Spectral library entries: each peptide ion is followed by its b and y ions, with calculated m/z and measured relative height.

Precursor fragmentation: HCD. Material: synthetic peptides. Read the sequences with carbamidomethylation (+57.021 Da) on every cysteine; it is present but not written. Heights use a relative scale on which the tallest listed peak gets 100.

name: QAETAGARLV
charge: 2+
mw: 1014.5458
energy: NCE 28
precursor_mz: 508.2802
Mz: [118.086,200.103,231.170,293.687,329.146,344.211,387.271,430.193,449.741,458.309,515.330,586.367,687.415,816.457,887.495,898.474]
ab: [4,18,2,2,10,3,7,2,7,11,100,62,57,56,13,2]
ann: ["y1","b2","y2","y6²⁺","b3","y7²⁺","y3","b4","b9²⁺","y4","y5","y6","y7","y8","y9","b9"]

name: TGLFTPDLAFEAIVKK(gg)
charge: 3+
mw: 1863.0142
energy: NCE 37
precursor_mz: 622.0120
Mz: [131.081,159.076,261.156,272.160,389.251,419.229,474.779,488.319,520.277,601.403,617.329,672.440,672.880,723.404,732.356,801.483,845.440,916.477,948.551,1019.588,1063.546,1132.672,1247.699,1344.752]
ab: [6,23,50,29,100,5,1,65,12,29,2,50,6,2,13,29,8,10,28,16,1,5,4,4]
ann: ["y1²⁺","b2","y1","b3","y2","b4","y7²⁺","y3","b5","y4","b6","y5","y11²⁺","y12²⁺","b7","y6","b8","b9","y7","y8","b10","y9","y10","y11"]

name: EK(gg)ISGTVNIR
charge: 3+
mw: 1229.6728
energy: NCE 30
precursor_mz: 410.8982
Mz: [175.119,251.161,288.203,315.166,372.188,402.246,485.272,501.314,572.304,602.362,629.325,659.383,730.373,746.416,859.500]
ab: [19,2,15,7,9,100,5,41,1,7,4,11,6,10,1]
ann: ["y1","y4²⁺","y2","b5²⁺","b2","y3","b3","y4","b4","y5","b5","y6","b6","y7","y8"]

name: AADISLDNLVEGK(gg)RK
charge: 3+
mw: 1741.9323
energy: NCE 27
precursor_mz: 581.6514
Mz: [143.081,258.108,371.193,458.225,529.309,586.823,602.373,643.365,686.881,731.416,743.423,800.936,830.484,836.455,1057.611,1172.638]
ab: [13,25,3,1,7,10,4,19,100,5,25,67,5,9,1,1]
ann: ["b2","b3","b4","b5","y8²⁺","y9²⁺","y4","y10²⁺","y11²⁺","y5","y12²⁺","y13²⁺","y6","y14²⁺","y8","y9"]

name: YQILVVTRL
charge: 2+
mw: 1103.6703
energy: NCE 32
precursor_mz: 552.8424
Mz: [132.102,288.203,292.129,389.251,405.213,488.319,587.388,700.472,813.556,941.614]
ab: [5,2,72,7,16,24,46,72,100,5]
ann: ["y1","y2","b2","y3","b3","y4","y5","y6","y7","y8"]